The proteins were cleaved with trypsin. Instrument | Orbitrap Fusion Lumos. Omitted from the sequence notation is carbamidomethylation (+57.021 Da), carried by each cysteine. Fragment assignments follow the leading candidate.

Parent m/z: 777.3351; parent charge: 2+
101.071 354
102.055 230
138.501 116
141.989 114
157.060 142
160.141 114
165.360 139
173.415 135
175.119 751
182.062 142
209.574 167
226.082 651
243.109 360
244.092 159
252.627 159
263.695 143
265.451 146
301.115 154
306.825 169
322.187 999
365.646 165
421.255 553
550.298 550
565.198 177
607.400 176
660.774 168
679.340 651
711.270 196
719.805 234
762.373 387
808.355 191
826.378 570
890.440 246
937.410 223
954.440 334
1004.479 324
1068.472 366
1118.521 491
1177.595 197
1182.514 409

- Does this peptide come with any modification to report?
  Yes. Modification list: oxidation on M7.

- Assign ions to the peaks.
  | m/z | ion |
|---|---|
| 175.119 | y1 |
| 322.187 | y2 |
| 421.255 | y3 |
| 550.298 | y4 |
| 679.340 | y5 |
| 826.378 | y6 |
| 954.440 | y7 |
| 1068.472 | y8 |
| 1182.514 | y9 |
| 244.092 | b2 |
| 762.373 | y6-CH4SO |
| 890.440 | y7-CH4SO |
| 937.410 | y7-NH3 |
| 1004.479 | y8-CH4SO |
| 1118.521 | y9-CH4SO |
| 226.082 | b2-H2O |
| 711.270 | b6-NH3 |
| 102.055 | a1 |
| 243.109 | internal NQ |
| 101.071 | imm(Q) |

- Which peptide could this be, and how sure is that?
  ENQNNQM[Oxidation]EEVFR
Confidence: 99%
Lower-ranked matches: none found

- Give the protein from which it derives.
  non-specific protein-tyrosine kinase (CTM58_01375, A0A2M8TSF7), residues 574 to 585 (not unique: other genes encoding it, 13).

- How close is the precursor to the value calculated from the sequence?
  The computed m/z is 777.3361; the error is therefore -1.3 ppm.

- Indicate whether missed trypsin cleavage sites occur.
  The peptide contains none.